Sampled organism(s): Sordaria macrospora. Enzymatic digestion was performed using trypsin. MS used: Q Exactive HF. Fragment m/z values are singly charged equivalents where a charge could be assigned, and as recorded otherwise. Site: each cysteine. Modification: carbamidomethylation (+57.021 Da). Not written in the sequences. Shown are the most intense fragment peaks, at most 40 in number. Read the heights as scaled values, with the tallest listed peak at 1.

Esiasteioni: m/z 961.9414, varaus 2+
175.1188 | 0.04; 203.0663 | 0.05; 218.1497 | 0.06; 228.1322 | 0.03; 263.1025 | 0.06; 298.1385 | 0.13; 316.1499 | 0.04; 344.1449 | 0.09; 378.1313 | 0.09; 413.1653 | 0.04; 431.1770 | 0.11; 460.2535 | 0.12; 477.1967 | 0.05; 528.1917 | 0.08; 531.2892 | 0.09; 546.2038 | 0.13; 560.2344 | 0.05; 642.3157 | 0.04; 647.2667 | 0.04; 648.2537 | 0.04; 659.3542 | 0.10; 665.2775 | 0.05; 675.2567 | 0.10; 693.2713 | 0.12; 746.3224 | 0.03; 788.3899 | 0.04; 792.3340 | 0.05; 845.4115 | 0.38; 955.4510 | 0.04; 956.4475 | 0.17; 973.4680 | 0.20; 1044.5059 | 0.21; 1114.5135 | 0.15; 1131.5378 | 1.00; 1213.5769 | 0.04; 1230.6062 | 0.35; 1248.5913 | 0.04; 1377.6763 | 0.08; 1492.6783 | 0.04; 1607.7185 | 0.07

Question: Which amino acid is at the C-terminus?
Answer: It is lysine (K).

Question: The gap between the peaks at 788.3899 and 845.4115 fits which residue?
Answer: The gap amounts to 57.0216; the matching residue is glycine (G) at residue mass 57.0215.

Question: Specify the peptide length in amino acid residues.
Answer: 18 residues.

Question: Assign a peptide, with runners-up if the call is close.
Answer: DSLDDFVSAQGEQANQAK (0.99)

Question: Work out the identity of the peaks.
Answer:
203.0663 → b2
218.1497 → y2
263.1025 → internal DF
298.1385 → b3-H2O
316.1499 → b3
344.1449 → internal LDD
378.1313 → internal DDF
413.1653 → b4-H2O
431.1770 → b4
460.2535 → y4
477.1967 → internal DDFV
528.1917 → b5-H2O
531.2892 → y5
546.2038 → b5
642.3157 → y6-NH3
665.2775 → a6
675.2567 → b6-H2O
693.2713 → b6
788.3899 → y7
792.3340 → b7
845.4115 → y8
955.4510 → y9-H2O
956.4475 → y9-NH3
973.4680 → y9
1044.5059 → y10
1114.5135 → y11-NH3
1131.5378 → y11
1213.5769 → y12-NH3
1230.6062 → y12
1377.6763 → y13
1607.7185 → y15